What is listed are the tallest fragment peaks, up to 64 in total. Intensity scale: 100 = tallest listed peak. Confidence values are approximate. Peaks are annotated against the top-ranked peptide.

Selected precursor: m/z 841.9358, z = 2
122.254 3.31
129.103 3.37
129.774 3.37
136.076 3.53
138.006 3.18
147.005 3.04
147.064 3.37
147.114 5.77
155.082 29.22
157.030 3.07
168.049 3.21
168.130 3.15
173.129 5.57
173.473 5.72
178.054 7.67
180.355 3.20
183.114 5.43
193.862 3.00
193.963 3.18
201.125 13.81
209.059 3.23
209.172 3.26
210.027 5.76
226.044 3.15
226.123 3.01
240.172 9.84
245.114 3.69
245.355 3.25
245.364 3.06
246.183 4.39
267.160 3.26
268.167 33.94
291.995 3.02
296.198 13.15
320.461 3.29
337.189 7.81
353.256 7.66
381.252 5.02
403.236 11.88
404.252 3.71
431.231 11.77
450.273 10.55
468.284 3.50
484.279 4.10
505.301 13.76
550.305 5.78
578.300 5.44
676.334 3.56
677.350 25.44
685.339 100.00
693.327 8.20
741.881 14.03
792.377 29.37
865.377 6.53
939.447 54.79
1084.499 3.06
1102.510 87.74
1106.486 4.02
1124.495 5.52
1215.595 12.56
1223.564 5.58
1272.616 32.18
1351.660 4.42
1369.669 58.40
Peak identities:
147.114	y1
246.183	y2
404.252	y4
505.301	y5
677.350	y7
792.377	y8
939.447	y9
1102.510	y10
1215.595	y11
1272.616	y12
1369.669	y13
685.339	y13^2+
741.881	y14^2+
201.125	b2
468.284	b5
129.103	y1-H2O
1084.499	y10-H2O
1351.660	y13-H2O
676.334	y13-H2O^2+
183.114	b2-H2O
296.198	b3-H2O
450.273	b5-H2O
173.129	a2
155.082	internal PG
268.167	internal LPG
381.252	internal LPGI
431.231	internal PGIY
578.300	internal PGIYF
693.327	internal PGIYFD
136.076	imm Y
Match: ISLPGIYFDGDTSAVK (confidence 0.99)
Precursor mass error: +0.4 ppm

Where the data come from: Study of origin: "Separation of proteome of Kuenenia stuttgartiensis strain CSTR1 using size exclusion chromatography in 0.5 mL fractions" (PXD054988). Sample source (organism): Candidatus Kuenenia stuttgartensis. Conditions of this sample: run type: fraction series; strain: CSTR1; material: cell extract; extract: size exclusion fraction F4 (0.5 mL); fraction: F4. Enzyme used for proteolysis: trypsin. Instrument: Orbitrap Fusion; fragmentation: HCD.